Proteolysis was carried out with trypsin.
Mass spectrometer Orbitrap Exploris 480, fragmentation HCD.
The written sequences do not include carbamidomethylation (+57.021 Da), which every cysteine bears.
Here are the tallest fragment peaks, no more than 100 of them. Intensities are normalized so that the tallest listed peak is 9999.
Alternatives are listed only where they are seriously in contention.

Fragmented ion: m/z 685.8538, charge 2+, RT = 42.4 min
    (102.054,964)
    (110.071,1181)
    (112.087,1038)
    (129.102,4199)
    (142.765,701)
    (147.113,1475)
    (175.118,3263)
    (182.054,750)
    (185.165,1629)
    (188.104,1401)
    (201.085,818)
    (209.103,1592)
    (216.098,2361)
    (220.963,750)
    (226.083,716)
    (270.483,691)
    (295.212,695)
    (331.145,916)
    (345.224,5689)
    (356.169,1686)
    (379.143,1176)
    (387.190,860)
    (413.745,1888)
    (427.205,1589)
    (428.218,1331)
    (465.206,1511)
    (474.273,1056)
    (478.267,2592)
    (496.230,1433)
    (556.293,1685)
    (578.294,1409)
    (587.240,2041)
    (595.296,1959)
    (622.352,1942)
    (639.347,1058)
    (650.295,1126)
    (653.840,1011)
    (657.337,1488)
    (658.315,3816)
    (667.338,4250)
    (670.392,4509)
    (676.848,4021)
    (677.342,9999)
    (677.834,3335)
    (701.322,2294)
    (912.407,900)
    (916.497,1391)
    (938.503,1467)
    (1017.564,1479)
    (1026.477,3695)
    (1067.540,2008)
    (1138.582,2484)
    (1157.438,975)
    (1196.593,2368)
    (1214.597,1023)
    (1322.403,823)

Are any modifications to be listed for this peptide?
Modifications to report: none.

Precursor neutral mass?
It is 1369.693 Da, since (m/z − 1.00728) × 2 gives that value.

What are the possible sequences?
NTAEERPVEIGR
Estimated probability: 99%

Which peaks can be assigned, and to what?
677.342 [precursor-NH3++], 345.224 [y3], 670.392 [y6], 676.848 [precursor-H2O++], 1026.477 [b9], 175.118 [y1], 478.267 [y8++], 1138.582 [y10-NH3], 1196.593 [b11], 216.098 [b2], 701.322 [b6], 1067.540 [y9-NH3], 413.745 [y7++], 938.503 [y8-NH3], 188.104 [a2], 474.273 [y4], 112.087 [imm(R-NH3)], 102.054 [imm(E)], 201.085 [int. AE]

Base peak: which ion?
Peak at m/z 677.342, assigned precursor-NH3++: the whole peptide after loss of ammonia.

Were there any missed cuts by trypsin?
No, none.